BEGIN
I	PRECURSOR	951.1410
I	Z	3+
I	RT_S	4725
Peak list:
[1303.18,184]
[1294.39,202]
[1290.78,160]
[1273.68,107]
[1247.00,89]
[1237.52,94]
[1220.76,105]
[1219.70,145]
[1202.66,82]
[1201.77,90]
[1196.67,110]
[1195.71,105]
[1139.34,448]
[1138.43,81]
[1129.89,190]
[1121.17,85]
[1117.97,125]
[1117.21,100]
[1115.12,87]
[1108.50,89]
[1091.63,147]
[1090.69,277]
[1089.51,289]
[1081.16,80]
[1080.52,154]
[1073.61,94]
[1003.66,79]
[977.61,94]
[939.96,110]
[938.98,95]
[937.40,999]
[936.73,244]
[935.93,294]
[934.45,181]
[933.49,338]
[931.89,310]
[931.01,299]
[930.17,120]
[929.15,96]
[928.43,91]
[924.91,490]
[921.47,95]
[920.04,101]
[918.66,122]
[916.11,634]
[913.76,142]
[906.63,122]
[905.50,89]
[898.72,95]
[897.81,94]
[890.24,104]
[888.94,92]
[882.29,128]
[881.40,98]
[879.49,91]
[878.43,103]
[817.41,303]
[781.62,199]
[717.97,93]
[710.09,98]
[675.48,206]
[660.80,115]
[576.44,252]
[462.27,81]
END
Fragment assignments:
1090.69,y9 or b10
576.44,y5
675.48,y6
781.62,b14++
1290.78,y11
1219.70,y10
906.63,b8
1273.68,y11-NH3
1195.71,b21++
1220.76,y10 iso1
881.40,y15++ or b16++
710.09,y12++
1073.61,b10-NH3 or y9-NH3
977.61,b9
462.27,y4
1003.66,b18++
Ranked matches:
#1 ALQEAHQQALDDLQAEEDK(+43.01)VNTLTK (probable)
Precursor error: +0.6 ppm | Explained intensity: 20% | Bonds covered: 9 of 24 | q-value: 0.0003 | Neutral mass: 2850.401 Da

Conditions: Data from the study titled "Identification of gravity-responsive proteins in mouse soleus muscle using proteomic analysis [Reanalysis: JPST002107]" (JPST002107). Species of origin: Mus musculus. Proteins were proteolysed with trypsin. Data acquired on LTQ Orbitrap Elite. MS2 resolution: low (0.5 m/z tolerance).